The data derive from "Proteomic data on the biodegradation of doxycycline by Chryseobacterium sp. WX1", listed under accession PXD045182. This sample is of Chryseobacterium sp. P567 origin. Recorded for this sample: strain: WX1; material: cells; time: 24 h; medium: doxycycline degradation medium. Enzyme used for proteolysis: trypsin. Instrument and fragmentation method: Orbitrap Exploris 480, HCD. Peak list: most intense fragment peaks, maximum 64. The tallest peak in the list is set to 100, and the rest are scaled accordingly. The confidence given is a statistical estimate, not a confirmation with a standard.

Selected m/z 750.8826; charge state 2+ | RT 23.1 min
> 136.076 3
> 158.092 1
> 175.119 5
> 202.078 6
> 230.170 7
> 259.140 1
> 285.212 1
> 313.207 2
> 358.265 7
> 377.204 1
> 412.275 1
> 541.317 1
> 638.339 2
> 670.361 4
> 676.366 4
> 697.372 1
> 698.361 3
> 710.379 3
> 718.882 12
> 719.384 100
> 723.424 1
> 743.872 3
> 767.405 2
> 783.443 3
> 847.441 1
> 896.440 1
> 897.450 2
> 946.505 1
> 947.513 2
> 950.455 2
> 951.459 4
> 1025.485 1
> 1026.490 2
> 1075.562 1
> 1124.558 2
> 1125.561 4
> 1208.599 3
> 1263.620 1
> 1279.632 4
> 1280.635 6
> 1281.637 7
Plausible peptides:
1) [TMT6plex]-M[Oxidation]VEEIYQSTR: 0.90
Formula: C61[13C]4H106N15[15N]O22S
Monoisotopic mass: 1499.7493 Da
Precursor mass error: +0.9 ppm
Share of listed intensity explained: 22%
Source protein: Tryptophanase (EU348_13760, A0A411DPA8)
Protein positions: 13-22
Fragment annotation: 136.076: Imm-Y, 158.092: y1-NH3, 175.119: y1, 230.170: intact tag, 259.140: y2-NH3, 377.204: b1, 412.275: b2-CH4SO, 541.317: b3-CH4SO, 670.361: b4-CH4SO, 718.882: precursor-CH4SO²⁺, 767.405: y6, 783.443: b5-CH4SO, 847.441: b5, 896.440: y7, 946.505: b6-CH4SO, 1025.485: y8, 1124.558: y9